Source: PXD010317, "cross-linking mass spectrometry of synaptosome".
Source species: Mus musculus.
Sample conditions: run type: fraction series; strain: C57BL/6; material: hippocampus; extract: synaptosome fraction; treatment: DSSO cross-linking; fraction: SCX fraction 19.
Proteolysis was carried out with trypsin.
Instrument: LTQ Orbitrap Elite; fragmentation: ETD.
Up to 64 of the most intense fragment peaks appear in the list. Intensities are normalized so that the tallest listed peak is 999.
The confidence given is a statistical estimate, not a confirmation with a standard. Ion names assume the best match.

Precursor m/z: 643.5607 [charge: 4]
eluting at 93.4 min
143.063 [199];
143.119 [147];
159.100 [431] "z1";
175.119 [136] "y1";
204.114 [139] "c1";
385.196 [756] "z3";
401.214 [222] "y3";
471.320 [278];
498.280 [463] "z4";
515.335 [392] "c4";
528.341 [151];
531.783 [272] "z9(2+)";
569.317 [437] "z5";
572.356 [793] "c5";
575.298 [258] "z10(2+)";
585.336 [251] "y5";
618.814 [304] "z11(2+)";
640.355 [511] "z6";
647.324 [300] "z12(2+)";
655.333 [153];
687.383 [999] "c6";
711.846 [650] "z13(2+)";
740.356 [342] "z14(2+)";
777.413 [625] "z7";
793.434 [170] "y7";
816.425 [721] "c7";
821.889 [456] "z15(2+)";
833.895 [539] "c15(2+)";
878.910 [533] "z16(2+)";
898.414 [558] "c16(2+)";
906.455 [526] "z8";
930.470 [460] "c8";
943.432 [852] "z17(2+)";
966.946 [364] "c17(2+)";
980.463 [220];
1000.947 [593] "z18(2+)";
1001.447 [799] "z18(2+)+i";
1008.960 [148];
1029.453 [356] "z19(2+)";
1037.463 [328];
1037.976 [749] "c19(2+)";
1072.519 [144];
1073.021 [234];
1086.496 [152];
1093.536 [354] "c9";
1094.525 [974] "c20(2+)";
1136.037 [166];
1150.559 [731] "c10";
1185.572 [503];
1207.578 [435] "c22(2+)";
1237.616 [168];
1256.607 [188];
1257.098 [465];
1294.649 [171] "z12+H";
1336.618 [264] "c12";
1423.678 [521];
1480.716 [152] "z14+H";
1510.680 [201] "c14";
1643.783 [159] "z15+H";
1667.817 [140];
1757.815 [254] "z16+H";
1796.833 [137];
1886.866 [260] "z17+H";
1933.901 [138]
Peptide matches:
1. WVVIGDENYGEGSSREHAALEPR: 0.99
Molecular formula: C111H167N33O38
Monoisotopic mass: 2570.2150 Da
Precursor error: -0.5 ppm
Backbone bonds with an ion: 19 of 22
Protein: Aconitate hydratase, mitochondrial (Aco2, Q99KI0)
Protein's organism: Mus musculus
Order taken from the database: V2-I4, E21-P22